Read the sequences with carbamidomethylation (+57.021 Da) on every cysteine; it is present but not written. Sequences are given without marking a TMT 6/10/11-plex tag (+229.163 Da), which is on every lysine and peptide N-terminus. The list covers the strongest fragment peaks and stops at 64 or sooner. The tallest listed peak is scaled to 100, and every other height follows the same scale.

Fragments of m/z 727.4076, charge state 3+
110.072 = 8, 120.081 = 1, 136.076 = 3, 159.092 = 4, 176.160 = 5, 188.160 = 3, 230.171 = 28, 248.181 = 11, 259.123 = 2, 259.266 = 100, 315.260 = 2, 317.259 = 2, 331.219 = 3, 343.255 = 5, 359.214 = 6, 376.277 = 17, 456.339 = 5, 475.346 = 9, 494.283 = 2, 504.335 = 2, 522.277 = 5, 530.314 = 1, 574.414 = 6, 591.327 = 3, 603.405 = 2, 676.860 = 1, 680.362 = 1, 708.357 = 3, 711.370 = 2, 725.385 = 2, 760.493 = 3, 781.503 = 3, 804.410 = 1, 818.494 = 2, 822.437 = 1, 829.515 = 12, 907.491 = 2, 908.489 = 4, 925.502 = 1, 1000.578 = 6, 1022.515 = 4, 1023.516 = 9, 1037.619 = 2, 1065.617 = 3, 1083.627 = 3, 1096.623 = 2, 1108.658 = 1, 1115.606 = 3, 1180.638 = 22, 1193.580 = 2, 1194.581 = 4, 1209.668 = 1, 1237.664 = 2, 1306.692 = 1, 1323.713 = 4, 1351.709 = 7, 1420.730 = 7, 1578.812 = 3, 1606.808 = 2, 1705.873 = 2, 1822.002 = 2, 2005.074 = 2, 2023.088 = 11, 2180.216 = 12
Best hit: LIPVEWEHESQVQK [90%]
Molecular formula: C94[13C]8H160N22[15N]2O28; Calculated mass: 2179.2043 Da; Mass error: -1.5 ppm; Intensity explained: 24%; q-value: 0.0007; Protein's organism: Bacillus subtilis; Measured neutral mass: 2179.201 Da; Order not shown by the fragments: P3-E5, W6-E7, H8-E9
Fragment assignments: imm H 110.072, imm W 159.092, cleaved tag 230.171, a1 315.260, b1 343.255, y1 376.277, b2 456.339, y2 504.335, y3 603.405, b10++ 725.385, b5 781.503, y5 818.494, b7 1096.623, parent 2180.216

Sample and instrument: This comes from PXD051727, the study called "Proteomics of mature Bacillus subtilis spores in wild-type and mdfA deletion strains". Biological source: Bacillus subtilis PY79. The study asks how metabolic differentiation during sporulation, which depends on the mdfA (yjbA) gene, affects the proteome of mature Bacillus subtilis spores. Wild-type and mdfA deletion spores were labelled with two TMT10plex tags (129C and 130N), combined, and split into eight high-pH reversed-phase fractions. Sample conditions: strain: PY79; material: mature spores; extract: high pH reversed-phase peptide fraction; fraction: 6. Digestion protease: trypsin. Measured on Orbitrap Fusion.